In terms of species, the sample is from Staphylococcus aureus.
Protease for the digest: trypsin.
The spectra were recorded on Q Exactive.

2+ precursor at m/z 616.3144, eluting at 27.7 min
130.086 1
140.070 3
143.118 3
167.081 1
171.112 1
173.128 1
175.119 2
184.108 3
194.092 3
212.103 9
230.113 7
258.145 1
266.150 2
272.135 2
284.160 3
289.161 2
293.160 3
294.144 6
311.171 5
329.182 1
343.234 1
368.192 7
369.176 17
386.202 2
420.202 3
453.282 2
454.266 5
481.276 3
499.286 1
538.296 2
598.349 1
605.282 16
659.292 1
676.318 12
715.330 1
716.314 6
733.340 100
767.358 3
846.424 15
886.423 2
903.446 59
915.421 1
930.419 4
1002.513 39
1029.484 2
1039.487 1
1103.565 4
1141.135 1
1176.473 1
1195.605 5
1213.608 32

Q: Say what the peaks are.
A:
ion	m/z
y1	175.12
y2	289.16
y3	420.20
y5	605.28
y6	676.32
y7	733.34
y8	846.42
y9	903.45
y10	1002.51
y11	1103.57
b2	230.11
b3	329.18
b4	386.20
b5	499.29
y2-NH3	272.14
y6-NH3	659.29
y7-NH3	716.31
y9-NH3	886.42
b2-H2O	212.10
b3-H2O	311.17
b4-H2O	368.19
b4-NH3	369.18
b5-H2O	481.28
b6-H2O	538.30
internal GI-CO	143.12
internal GI	171.11
internal TVG	258.15

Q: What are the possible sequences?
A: QTVGIGAGQMNR - 99%